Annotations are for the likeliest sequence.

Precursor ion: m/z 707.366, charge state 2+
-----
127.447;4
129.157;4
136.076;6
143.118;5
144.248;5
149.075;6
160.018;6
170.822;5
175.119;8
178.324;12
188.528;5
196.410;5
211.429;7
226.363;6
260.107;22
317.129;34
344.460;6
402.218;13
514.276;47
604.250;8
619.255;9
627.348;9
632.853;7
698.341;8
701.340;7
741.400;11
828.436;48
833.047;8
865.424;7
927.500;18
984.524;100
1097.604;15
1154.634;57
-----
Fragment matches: y1 +R = 175.12, y4 +PNQ = 514.28, y5 +L = 627.35, y6 +N = 741.40, y7 +S = 828.44, y8 +V = 927.50, y9 +G = 984.52, y10 +I = 1097.60, y11 +G = 1154.63, b2 +MQ = 260.11, b3 +G = 317.13, y12-H2O^2 = 632.85
Best match: MQGIGVSNLPNQR
ID confidence: 0.99
Mods: none | Molecular formula: C58H100N20O19S | Matched intensity: 73% | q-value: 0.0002 | Order not shown by the fragments: M1-Q2, P10-Q12

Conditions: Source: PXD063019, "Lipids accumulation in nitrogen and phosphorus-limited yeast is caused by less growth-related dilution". Species in the dataset: Yarrowia lipolytica and Rhodotorula toruloides. Recorded for this sample: strain: IFO0880; material: cells; method: label-free data-dependent acquisition, Orbitrap Fusion Lumos. The digest was prepared with trypsin. The fragments were produced by HCD.